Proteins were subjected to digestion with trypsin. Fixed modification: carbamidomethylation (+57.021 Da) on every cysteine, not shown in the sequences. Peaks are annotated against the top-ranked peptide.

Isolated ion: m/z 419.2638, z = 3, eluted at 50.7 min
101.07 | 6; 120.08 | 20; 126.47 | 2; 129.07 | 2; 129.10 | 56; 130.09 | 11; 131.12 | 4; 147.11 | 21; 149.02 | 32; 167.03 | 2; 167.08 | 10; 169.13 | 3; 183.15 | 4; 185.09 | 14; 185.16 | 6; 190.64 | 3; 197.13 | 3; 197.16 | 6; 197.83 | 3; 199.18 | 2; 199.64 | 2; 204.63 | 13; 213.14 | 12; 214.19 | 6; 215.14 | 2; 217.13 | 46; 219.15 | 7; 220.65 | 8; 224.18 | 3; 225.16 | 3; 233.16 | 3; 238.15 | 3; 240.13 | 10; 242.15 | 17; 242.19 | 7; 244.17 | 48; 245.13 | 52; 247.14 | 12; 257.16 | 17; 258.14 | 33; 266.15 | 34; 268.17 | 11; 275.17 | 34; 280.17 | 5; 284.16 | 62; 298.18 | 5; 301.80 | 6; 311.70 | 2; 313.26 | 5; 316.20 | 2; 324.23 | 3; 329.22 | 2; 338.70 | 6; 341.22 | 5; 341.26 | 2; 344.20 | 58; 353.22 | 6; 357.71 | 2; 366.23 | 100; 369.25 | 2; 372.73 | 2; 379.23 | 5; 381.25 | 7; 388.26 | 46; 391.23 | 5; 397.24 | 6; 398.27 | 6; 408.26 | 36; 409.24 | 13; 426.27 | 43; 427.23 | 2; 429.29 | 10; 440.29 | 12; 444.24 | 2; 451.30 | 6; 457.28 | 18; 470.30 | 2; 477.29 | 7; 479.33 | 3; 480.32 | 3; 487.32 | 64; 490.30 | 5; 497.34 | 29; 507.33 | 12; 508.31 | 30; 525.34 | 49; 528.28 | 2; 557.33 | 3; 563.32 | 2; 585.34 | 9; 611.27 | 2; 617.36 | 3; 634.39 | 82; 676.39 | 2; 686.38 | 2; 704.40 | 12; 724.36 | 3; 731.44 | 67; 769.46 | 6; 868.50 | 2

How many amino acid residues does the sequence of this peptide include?
Number of residues: 11.

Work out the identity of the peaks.
147.11 (y1 +K); 275.17 (y2 +Q); 388.26 (y3 +I); 487.32 (y4 +V); 244.17 (y4++); 634.39 (y5 +F); 731.44 (y6 +P); 366.23 (y6++); 242.19 (b2 +KL); 426.27 (b4 +PS); 525.34 (b5 +V); 311.70 (b6++ +P); 769.46 (b7 +F); 129.10 (y1-H2O); 130.09 (y1-NH3); 257.16 (y2-H2O); 258.14 (y2-NH3); 470.30 (y4-NH3); 617.36 (y5-NH3); 357.71 (y6-NH3++); 224.18 (b2-H2O); 225.16 (b2-NH3); 408.26 (b4-H2O); 409.24 (b4-NH3); 204.63 (b4-H2O++); 507.33 (b5-H2O); 508.31 (b5-NH3); 214.19 (a2); 398.27 (a4); 497.34 (a5); 167.08 (PS-H2O internal); 169.13 (VP-CO internal); 185.09 (PS internal); 197.13 (VP internal); 217.13 (PF-CO internal); 219.15 (FV-CO internal); 242.15 (IQ internal); 245.13 (PF internal); 247.14 (FV internal); 266.15 (PSV-H2O internal); 280.17 (LPS-H2O internal); 284.16 (PSV internal); 298.18 (LPS internal); 341.22 (VIQ internal); 344.20 (VPF internal); 397.24 (LPSV internal); 457.28 (PFVI internal); 585.34 (PFVIQ internal); 101.07 (imm. Q); 120.08 (imm. F)

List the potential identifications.
KLPSVPFVIQK (0.99)

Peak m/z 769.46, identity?
m/z 769.46 is identified as b7, representing the first 7 residues (KLPSVPF), charge 1+.

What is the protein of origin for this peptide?
Histone deacetylase domain-containing protein (SMACR_07369, A0A8S8ZS87), residues 311 to 321.

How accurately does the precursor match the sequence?
The computed m/z is 419.2639; the error is therefore -0.3 ppm.

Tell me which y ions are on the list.
y1, y2, y3, y4, y5 and y6.